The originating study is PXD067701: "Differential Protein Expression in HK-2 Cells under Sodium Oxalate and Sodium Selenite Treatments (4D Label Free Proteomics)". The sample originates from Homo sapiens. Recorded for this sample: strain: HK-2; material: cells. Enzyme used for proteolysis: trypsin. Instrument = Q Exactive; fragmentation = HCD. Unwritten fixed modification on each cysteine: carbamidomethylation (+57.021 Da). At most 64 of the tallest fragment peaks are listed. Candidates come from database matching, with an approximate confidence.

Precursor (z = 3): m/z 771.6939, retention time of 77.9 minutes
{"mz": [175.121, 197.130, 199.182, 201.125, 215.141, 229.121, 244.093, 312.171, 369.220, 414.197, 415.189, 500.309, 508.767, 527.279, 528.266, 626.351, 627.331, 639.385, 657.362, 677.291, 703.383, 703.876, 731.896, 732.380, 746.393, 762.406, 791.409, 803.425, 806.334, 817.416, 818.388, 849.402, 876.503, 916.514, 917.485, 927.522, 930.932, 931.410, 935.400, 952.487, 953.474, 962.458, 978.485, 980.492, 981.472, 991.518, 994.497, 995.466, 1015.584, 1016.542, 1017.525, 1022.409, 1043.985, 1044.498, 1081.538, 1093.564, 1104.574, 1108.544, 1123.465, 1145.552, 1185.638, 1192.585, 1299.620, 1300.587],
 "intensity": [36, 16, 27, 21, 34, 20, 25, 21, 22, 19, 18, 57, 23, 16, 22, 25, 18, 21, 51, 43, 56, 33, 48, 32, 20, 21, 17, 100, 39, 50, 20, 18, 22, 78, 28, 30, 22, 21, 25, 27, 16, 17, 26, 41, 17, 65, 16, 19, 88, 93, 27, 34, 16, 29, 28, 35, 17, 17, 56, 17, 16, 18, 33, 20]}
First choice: GCDATCWGPGPGGCLQTLLHR
Confidence: 0.60
Annotated peaks: y1 at 175.12; y5 at 639.39; y13^2 at 703.38; y14^2 at 731.90